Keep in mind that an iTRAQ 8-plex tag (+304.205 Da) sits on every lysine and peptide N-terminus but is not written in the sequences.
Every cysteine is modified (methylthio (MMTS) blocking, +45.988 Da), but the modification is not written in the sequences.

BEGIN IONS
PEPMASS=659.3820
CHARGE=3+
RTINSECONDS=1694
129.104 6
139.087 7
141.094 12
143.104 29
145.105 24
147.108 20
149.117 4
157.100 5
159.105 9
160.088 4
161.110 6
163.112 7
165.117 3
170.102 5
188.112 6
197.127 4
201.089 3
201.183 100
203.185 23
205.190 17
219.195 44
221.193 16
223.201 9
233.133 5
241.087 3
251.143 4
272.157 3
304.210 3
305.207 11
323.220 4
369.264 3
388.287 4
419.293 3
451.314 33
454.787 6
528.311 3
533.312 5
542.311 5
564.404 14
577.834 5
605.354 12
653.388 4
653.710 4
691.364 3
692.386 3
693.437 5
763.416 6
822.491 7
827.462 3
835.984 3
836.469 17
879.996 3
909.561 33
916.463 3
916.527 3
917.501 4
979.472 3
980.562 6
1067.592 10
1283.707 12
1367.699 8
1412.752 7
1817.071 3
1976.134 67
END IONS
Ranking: {"KGDSSAEELK": "firm"}
Mods: only the fixed ones | Formula: C64[13C]21H146N21[15N]3O28 | Precursor error: -5.7 ppm | Bonds covered: 8 of 9 | Species: Homo sapiens | Measured neutral mass: 1975.124 Da | Stretches of unproven order: G2-D3
Peaks accounted for: b1++ 369.264 | y1 451.314 | b5-H2O++ 533.312 | b5++ 542.311 | y2 564.404 | b6++ 577.834 | prec-H2O+++ 653.388 | prec-NH3+++ 653.710 | y3 693.437 | b9++ 763.416 | y4 822.491 | b3 909.561 | y6 980.562 | y7 1067.592 | b7 1283.707 | b8 1412.752 | prec 1976.134

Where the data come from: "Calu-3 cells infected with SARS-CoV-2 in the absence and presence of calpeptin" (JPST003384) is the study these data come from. This one is from Homo sapiens. Conditions of this sample: strain: Calu-3; material: cells. For digestion, trypsin was used. The instrument used was TripleTOF 5600.